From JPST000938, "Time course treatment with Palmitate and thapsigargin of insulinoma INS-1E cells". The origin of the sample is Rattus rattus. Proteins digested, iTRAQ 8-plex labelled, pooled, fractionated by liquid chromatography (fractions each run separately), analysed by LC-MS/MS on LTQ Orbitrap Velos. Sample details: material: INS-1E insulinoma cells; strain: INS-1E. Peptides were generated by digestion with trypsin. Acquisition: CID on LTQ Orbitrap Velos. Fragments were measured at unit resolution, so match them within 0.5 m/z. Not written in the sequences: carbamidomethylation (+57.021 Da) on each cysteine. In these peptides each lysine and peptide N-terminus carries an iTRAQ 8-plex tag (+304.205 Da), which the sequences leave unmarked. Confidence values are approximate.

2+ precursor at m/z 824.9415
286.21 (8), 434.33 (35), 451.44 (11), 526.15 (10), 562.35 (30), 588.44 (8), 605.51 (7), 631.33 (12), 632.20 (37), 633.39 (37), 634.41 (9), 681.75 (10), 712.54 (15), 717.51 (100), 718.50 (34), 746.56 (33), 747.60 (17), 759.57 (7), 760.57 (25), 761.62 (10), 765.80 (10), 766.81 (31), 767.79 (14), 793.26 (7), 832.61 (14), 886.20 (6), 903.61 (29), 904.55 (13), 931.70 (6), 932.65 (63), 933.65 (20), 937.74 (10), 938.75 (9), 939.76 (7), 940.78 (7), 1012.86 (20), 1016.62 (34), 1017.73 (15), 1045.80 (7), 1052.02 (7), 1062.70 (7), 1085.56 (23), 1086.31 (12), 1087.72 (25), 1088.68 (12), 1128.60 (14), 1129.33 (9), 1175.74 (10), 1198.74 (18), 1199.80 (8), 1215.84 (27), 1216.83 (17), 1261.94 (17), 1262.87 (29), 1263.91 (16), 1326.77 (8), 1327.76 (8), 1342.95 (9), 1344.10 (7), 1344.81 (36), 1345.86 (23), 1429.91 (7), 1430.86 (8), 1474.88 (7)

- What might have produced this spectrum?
  1. EQALADLNSVER (prob. 0.99)

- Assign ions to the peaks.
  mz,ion
286.21,y(2)-H2O
434.33,b(1)
562.35,b(2)
605.51,a(3)
717.51,y(6)
718.50,y(6) M+1
746.56,b(4)
747.60,b(4) M+1
832.61,y(7)
903.61,y(8)
904.55,y(8) M+1
932.65,b(6)
933.65,b(6) M+1
1016.62,y(9)
1017.73,y(9) M+1
1045.80,b(7)
1087.72,y(10)
1088.68,y(10) M+1
1198.74,y(11)-NH3
1199.80,y(11)-NH3 M+1
1215.84,y(11)
1216.83,y(11) M+1
1345.86,b(10)
1474.88,b(11)

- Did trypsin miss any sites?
  No missed cleavages.

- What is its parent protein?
  Transforming, acidic coiled-coil containing protein 1 (Tacc1, A0ABK0LGK2, Rattus norvegicus), residues 663 to 674.

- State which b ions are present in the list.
  b1, b2, b4, b6, b7, b10 and b11.

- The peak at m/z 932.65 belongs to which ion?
  m/z 932.65 = b(6); the first 6 residues (EQALAD), charge 1+.